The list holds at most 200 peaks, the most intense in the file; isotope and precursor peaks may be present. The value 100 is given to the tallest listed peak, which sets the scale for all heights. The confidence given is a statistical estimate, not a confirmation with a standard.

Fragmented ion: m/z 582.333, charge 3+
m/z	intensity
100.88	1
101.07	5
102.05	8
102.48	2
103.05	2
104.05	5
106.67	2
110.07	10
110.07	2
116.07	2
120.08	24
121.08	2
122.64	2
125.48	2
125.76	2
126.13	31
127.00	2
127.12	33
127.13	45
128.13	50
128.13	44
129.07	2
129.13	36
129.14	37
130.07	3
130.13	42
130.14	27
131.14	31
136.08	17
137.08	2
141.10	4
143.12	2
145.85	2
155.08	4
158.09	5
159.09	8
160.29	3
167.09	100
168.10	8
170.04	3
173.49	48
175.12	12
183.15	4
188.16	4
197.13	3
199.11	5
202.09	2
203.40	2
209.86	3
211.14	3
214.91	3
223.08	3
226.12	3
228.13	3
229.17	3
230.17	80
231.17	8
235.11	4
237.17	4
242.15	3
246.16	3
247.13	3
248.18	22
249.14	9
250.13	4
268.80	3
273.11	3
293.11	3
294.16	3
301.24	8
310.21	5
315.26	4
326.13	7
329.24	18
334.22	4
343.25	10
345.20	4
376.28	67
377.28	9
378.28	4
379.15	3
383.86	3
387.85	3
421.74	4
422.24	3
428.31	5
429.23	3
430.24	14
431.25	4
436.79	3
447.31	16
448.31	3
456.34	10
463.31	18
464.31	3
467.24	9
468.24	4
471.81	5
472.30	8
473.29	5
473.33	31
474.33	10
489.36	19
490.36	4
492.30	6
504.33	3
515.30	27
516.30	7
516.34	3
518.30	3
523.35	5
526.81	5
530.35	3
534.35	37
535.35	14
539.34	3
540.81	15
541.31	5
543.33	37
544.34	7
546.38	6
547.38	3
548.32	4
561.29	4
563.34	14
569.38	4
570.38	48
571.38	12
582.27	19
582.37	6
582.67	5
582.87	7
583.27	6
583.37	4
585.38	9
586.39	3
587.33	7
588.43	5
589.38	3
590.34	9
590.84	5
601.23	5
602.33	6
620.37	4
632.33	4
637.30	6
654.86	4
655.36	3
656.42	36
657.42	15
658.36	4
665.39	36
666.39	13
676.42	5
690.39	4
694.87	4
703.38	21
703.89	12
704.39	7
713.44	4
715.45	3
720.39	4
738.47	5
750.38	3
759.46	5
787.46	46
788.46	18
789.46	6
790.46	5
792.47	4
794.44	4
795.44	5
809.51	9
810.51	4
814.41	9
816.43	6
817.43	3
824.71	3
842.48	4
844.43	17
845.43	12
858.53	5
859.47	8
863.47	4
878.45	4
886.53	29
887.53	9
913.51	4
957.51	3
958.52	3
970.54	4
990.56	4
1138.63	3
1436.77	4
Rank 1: (tmt)-VVDLMVH(cam)MASK(tmt)
How sure: 90%
Mods: a TMT 6/10/11-plex tag on the N-terminus, carbamidomethylation on H7 and a TMT 6/10/11-plex tag on K11
Intensity explained: 49%
Backbone bonds with an ion: 10 of 10
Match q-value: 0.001
Residues the ladder does not order: none
Fragment ions:
m/z 104.05: immonium M
m/z 110.07: immonium H
m/z 126.13: reporter
m/z 127.12: reporter
m/z 127.13: reporter
m/z 128.13: reporter
m/z 128.13: reporter
m/z 129.13: reporter
m/z 129.14: reporter
m/z 130.13: reporter
m/z 130.14: reporter
m/z 131.14: reporter
m/z 230.17: intact tag
m/z 231.17: intact tag isotope
m/z 301.24: a1
m/z 329.24: b1
m/z 376.28: y1
m/z 377.28: y1 isotope
m/z 378.28: y1 2nd isotope
m/z 428.31: b2
m/z 430.24: y5++
m/z 463.31: y2
m/z 464.31: y2 isotope
m/z 516.34: y3-H2O
m/z 534.35: y3
m/z 535.35: y3 isotope
m/z 540.81: b7++
m/z 541.31: b7++ isotope
m/z 543.33: b3
m/z 544.34: b3 isotope
m/z 656.42: b4
m/z 657.42: b4 isotope
m/z 665.39: y4
m/z 666.39: y4 isotope
m/z 759.46: a5
m/z 787.46: b5
m/z 788.46: b5 isotope
m/z 789.46: b5 2nd isotope
m/z 790.46: b5 3rd isotope
m/z 858.53: a6
m/z 859.47: y5
m/z 886.53: b6
m/z 887.53: b6 isotope

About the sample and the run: The sample analysed here came from Sus scrofa domesticus. Myocardial proteins were digested with trypsin on 30K filters and labelled with TMT10plex. Peptides were separated on a 50 cm C18 nano-column with a 300 min gradient and analysed on an Orbitrap Fusion by DDA with HCD fragmentation. Experimental condition: strain: Large White; material: myocardial tissue. Proteins were proteolysed with trypsin. Instrument: Orbitrap Fusion, HCD.